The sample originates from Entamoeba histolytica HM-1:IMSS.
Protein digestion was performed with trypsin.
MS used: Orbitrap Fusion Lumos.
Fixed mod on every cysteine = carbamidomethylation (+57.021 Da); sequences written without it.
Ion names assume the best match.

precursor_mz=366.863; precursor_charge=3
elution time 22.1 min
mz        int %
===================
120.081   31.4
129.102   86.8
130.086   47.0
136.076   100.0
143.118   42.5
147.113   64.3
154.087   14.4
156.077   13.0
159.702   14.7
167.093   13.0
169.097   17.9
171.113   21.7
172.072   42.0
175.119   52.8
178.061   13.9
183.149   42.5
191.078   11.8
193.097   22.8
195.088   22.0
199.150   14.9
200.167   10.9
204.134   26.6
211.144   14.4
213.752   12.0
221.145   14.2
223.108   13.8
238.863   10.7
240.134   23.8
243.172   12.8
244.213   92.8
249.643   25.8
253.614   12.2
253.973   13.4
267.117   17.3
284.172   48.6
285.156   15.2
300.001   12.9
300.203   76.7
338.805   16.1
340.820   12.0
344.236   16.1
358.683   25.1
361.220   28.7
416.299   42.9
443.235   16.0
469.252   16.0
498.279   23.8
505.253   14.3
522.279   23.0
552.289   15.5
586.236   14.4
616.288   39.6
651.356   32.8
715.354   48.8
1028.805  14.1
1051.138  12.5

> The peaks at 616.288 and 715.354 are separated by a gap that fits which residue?
Observed difference: 99.066. Matching residue: valine (V). Residue mass: 99.068.

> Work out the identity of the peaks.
{"147.11": "y_1 +K", "284.17": "y_2 +H", "469.25": "y_4 +NA", "616.29": "y_5 +M(ox)", "715.35": "y_6 +V", "443.24": "y_8^2 +GI", "129.10": "y_1-18", "130.09": "y_1-17", "552.29": "y_5-64", "651.36": "y_6-64"}

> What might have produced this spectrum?
VNGIVM(ox)NAHK
ID confidence: confident, 99%
Runners-up: n/a